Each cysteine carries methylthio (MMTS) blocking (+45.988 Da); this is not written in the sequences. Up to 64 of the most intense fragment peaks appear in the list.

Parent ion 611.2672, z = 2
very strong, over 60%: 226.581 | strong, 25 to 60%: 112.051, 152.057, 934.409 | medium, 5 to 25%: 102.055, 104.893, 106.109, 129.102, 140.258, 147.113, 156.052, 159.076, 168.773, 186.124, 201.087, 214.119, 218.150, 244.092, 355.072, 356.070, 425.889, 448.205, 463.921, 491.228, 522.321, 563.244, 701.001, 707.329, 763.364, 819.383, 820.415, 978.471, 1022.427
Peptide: TGEDGSNLDDAK [confident]
Modifications: none
Share of listed intensity explained: 22%
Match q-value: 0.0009
Protein: Fanconi anemia group E protein (FANCE, Q9HB96)
Protein's organism: Homo sapiens
Order not fixed by the main ion series: T1-G2, G5-L8
Matched peaks: y9 934.409 | y8 819.383 | b2 159.076 | y2 218.150 | y1 147.113 | Imm-E 102.055 | y4 448.205 | y1-H2O 129.102

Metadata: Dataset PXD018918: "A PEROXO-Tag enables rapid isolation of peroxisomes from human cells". Sample organism: Homo sapiens. The study introduces a peroxisome-targeted 3XHA epitope tag (PEROXO-Tag) and an anti-HA immunoprecipitation workflow for rapid isolation of peroxisomes from HEK293T cells, characterised by proteomics. Sample conditions: strain: HEK293T; material: whole-cell lysate; extract: none (whole-cell digest); pool: Control-PEROXO and HA-PEROXO cells combined, high pH fractionated. Cleavage enzyme: trypsin. Instrument | Q Exactive HF-X.